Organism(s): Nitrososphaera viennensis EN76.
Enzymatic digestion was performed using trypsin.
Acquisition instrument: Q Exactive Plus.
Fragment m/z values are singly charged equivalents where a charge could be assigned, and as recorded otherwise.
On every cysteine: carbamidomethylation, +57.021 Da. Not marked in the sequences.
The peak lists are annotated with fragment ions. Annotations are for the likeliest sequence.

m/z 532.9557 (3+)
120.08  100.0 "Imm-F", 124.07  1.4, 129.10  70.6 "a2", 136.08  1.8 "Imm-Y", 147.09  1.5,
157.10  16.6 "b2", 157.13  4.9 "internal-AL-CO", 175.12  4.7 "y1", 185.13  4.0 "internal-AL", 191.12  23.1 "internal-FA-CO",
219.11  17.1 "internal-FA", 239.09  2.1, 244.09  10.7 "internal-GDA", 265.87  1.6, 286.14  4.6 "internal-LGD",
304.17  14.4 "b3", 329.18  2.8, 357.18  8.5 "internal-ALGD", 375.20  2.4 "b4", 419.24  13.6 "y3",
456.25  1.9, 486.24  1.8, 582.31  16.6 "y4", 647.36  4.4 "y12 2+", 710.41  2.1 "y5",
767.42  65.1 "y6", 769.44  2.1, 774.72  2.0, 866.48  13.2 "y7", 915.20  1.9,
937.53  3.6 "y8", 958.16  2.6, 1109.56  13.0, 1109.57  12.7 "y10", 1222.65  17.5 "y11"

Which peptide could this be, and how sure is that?
GVFALGDAVGKYPFR - confident

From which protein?
Putative dihydrolipoamide dehydrogenase (NVIE_008480, A0A060HPC7), residues 311 to 325.

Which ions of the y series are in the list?
y1, y3, y4, y5, y6, y7, y8, y10, y11 and y12.

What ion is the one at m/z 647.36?
m/z 647.36 is assigned as y12 2+, that is, the last 12 residues (ALGDAVGKYPFR), charge 2+.

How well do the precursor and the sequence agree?
Taking 532.9559 as the calculated m/z, the error equals -0.5 ppm.